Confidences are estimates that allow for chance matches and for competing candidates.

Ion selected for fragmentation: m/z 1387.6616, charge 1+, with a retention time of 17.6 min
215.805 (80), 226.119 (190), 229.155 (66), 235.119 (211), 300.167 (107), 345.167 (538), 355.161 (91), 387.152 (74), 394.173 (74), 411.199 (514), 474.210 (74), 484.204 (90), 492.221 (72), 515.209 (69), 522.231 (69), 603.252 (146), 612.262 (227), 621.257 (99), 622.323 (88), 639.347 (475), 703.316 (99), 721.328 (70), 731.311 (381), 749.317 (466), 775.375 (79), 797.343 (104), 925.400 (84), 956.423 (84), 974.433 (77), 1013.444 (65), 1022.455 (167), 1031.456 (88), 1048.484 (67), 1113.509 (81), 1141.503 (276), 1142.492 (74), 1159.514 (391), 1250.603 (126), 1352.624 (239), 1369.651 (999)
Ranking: {"HPQEEQPQGQPI": 0.99}
Molecular formula: C59H90N18O21; Error: +1.1 ppm; Share of listed intensity explained: 73%; Bond coverage: 8 of 11; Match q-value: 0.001; From protein: Uncharacterized protein (HERILL_LOCUS5467, A0A7R8ULW8); Protein's organism: Hermetia illucens; Precursor neutral mass: 1386.654 Da
Fragment annotation: 229.16 is y2 | 639.35 is y6 | 1250.60 is y11 | 235.12 is b2 | 492.22 is b4 | 621.26 is b5 | 749.32 is b6 | 974.43 is b8 | 1031.46 is b9 | 1159.51 is b10 | 622.32 is y6-NH3 | 731.31 is b6-H2O | 956.42 is b8-H2O | 1013.44 is b9-H2O | 1141.50 is b10-H2O | 1142.49 is b10-NH3 | 721.33 is a6 | 1369.65 is p-H2O | 226.12 is PQ internal | 355.16 is PQE internal | 387.15 is QEE internal | 411.20 is QPQG internal | 484.20 is PQEE internal | 515.21 is QEEQ internal | 612.26 is PQEEQ internal

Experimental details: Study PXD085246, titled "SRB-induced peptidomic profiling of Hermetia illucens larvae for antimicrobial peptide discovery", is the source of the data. organism=Hermetia illucens. Experimental condition: material: whole larvae; time: fifth-instar larvae, 24 h after challenge; treatment: untreated control; extract: 8 M urea lysate, ultrafiltration filtrate (peptides). A protease was not used on the sample before the peptides were measured. Note that the data were acquired on Q Exactive HF-X with HCD fragmentation.